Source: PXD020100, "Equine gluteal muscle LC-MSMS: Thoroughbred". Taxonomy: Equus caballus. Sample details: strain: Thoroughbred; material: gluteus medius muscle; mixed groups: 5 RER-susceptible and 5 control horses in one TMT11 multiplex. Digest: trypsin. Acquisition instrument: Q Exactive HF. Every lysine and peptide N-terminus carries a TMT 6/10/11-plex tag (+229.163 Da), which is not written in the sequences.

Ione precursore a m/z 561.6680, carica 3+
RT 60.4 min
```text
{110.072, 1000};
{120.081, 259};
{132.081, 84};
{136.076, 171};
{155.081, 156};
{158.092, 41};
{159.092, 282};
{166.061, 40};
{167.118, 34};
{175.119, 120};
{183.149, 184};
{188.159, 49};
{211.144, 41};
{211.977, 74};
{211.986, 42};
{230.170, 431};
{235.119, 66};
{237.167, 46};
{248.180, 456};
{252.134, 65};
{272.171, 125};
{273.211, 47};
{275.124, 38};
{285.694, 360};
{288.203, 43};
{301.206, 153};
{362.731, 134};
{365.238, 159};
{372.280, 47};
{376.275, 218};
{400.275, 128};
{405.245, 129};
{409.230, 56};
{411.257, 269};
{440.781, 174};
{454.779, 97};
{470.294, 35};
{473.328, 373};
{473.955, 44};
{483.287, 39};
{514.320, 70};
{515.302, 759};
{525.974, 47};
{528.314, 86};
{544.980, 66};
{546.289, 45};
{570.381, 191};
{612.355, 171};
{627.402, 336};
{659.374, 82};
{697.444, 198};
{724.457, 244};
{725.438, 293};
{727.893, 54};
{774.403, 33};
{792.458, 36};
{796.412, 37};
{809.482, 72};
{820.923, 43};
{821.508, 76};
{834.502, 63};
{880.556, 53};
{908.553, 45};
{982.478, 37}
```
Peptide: AVDPLHPPGPPK, confident, 99%
Formula: C73[13C]8H129N17[15N]2O19
Theoretical neutral mass: 1681.9921 Da
Error: -5.9 ppm
Cleavages seen: 11 of 11
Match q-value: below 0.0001
Precursor neutral mass: 1681.982 Da
What each peak is:
110.072  imm. H
155.081  int. PG
183.149  int. PL-CO
211.144  int. PL
230.170  cleaved tag
235.119  int. HP
237.167  y2^2
252.134  int. PPG
273.211  a1
285.694  y3^2
301.206  b1
362.731  y5^2
372.280  a2
376.275  y1
400.275  b2
411.257  y6^2
473.328  y2
515.302  b3
570.381  y3
612.355  b4
627.402  y4
697.444  a5
724.457  y5
725.438  b5
821.508  y6